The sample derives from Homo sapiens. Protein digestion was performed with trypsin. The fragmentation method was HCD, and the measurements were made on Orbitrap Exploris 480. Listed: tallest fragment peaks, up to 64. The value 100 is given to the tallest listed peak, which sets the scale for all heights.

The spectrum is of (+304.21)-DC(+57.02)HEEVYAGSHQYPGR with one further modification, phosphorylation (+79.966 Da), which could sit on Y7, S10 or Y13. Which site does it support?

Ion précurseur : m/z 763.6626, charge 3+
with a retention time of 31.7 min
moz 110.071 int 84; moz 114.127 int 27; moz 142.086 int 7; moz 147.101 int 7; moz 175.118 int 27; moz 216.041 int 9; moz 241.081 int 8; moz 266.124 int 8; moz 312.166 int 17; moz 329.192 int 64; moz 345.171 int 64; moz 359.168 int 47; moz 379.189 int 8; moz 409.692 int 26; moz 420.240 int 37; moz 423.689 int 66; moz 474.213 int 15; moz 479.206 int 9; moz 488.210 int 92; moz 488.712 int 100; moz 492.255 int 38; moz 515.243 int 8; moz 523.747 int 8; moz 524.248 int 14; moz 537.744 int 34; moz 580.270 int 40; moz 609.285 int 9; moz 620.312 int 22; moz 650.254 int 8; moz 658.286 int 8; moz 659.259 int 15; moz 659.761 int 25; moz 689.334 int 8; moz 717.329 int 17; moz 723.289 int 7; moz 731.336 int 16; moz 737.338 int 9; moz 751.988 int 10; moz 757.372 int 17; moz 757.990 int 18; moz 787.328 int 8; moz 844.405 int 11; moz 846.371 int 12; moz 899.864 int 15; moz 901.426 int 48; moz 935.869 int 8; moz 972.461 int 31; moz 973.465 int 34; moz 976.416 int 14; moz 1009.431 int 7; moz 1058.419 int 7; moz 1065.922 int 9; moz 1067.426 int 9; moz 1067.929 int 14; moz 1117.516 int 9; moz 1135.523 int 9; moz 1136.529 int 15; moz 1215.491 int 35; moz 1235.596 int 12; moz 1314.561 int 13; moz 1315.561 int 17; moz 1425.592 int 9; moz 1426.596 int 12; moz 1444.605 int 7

b7^2 at 659.259, y8 at 901.426 and y9 at 972.461 can be matched with the modification on Y7, but not with it on S10. Agreement with y4 at 492.255, y8 at 901.426 and y9 at 972.461 is found for Y7 but not for Y13. With the modification at Y7, the peptide reads (+304.21)-DC(+57.02)HEEVY(+79.97)AGSHQYPGR.

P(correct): 99%
Fragment matches: immonium H = 110.07 | y1 = 175.12 | immonium Y(ph) = 216.04 | internal-HQ = 266.12 | y3-NH3 = 312.17 | y3 = 329.19 | b3^2 = 359.17 | y6^2 = 379.19 | b1 = 420.24 | b4^2 = 423.69 | b5-H2O^2 = 479.21 | b5^2 = 488.21 | b5^2+i = 488.71 | y4 = 492.26 | b6^2 = 537.74 | b2 = 580.27 | y5 = 620.31 | b7-H2O^2 = 650.25 | b7^2 = 659.26 | a3 = 689.33 | b3 = 717.33 | b9^2 = 723.29 | y6 = 757.37 | precursor-NH3^3 = 757.99 | y7 = 844.41 | b4 = 846.37 | y8 = 901.43 | y9 = 972.46 | y9+i = 973.47 | y10 = 1215.49 | y11 = 1314.56 | y11+i = 1315.56 | y12-H2O = 1425.59 | y12-H2O+i = 1426.60